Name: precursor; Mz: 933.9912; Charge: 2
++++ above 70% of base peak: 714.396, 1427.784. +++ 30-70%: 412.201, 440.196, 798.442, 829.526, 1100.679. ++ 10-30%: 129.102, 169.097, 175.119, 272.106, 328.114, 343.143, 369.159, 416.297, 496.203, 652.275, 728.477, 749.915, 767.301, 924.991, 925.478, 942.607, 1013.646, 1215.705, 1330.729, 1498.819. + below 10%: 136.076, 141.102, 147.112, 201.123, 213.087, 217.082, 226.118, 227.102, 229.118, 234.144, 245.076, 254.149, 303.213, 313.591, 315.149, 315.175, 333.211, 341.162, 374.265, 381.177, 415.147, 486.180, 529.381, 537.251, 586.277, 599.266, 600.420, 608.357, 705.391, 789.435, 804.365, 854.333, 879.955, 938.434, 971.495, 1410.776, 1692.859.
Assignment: C[Pyro-carbamidomethyl]KPAPDDSALTQALLKR [0.75] / anything else [0.25]
Precursor neutral mass: 1865.968 Da
Peak labels:
141.10  int. PA-28
169.10  int. PA
175.12  y1
213.09  int. PD
272.11  b2
303.21  y2
328.11  int. PDD
341.16  a3
369.16  b3
381.18  int. PAPD
412.20  a4
415.15  int. PDDS
416.30  y3
440.20  b4
486.18  int. PDDSA
496.20  int. PAPDD
529.38  y4
537.25  b5
599.27  int. PDDSAL
600.42  y5
608.36  y11^2
652.28  b6
705.39  y13-18^2
714.40  y13^2
728.48  y6
749.92  y14^2
767.30  b7
789.44  y15-18^2
798.44  y15^2
829.53  y7
854.33  b8
924.99  precursor-18^2
925.48  precursor-17^2
942.61  y8
1013.65  y9
1100.68  y10
1215.71  y11
1330.73  y12
1427.78  y13
1498.82  y14
1692.86  b16

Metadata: Protein cleavage by trypsin. Which instrument? Orbitrap Fusion.